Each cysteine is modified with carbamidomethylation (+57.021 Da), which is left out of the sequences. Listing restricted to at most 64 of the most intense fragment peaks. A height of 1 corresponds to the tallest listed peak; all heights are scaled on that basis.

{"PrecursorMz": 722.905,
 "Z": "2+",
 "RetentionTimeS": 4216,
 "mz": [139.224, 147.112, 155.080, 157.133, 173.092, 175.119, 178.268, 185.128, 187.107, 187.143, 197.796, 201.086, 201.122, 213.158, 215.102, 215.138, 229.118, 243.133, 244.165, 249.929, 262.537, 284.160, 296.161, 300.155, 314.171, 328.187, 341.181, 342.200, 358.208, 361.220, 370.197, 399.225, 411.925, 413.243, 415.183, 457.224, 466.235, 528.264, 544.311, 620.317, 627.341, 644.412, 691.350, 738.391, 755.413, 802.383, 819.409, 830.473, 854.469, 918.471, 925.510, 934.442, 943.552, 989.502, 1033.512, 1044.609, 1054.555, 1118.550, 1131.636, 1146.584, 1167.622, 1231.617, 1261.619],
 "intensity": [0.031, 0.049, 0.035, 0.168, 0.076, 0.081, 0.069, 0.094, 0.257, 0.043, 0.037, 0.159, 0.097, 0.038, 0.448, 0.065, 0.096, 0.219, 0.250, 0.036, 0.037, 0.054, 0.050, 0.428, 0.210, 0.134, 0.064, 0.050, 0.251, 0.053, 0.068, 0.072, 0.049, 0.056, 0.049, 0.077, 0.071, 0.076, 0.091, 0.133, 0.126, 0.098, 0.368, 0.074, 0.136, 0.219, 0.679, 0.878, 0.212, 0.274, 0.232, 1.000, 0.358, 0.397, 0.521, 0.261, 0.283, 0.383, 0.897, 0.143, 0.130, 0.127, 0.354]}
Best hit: EAISTIGEK(ac)LSVR - 90%
Molecular formula: C62H109N17O22
Theoretical neutral mass: 1443.7933 Da
Bonds covered: 8 of 12
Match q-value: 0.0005
Protein match: Elongation factor Ts (tsf, P64054)
Stretches of unproven order: E1-A2, G7-E8, K9-L10, S11-V12
Annotated peaks: 1131.636 -> y10, 830.473 -> y7, 300.155 -> IGE internal, 943.552 -> y8, 1044.609 -> y9, 314.171 -> b3, 201.086 -> b2, 627.341 -> b12-17^2, 644.412 -> y5, 175.119 -> y1, 173.092 -> a2, 361.220 -> y3, 296.161 -> b3-18

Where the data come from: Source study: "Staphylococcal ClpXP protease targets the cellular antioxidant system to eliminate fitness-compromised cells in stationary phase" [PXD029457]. The sample under study is from Staphylococcus aureus. Digestion enzyme: trypsin. The measurements were made on Orbitrap Fusion Lumos.